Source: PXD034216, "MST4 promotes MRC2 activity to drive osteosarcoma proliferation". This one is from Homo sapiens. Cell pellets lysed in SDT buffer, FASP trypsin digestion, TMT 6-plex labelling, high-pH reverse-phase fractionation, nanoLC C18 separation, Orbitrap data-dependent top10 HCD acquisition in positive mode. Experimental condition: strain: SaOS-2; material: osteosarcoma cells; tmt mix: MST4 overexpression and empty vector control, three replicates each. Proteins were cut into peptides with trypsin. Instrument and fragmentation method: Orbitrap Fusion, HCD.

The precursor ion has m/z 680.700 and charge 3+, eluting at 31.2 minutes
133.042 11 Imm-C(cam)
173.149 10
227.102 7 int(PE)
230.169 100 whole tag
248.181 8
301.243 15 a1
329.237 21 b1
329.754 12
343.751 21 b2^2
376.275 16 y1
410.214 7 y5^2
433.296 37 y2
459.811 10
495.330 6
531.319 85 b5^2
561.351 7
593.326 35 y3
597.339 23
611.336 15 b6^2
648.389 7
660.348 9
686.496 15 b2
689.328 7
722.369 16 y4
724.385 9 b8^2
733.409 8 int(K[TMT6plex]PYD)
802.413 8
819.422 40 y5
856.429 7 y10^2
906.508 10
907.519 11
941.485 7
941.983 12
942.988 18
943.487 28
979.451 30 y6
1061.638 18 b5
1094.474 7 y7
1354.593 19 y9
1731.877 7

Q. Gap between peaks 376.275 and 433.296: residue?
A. Difference 57.021, in line with glycine (G) (residue mass 57.021).

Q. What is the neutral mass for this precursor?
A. M = (m/z − 1.00728) × 3 = 2039.078 Da.

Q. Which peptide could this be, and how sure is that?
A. [TMT6plex]-VK[TMT6plex]PYDC[Carbamidomethyl]PEC[Carbamidomethyl]GK[TMT6plex]
Chance of being right: 99%

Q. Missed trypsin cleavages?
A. None.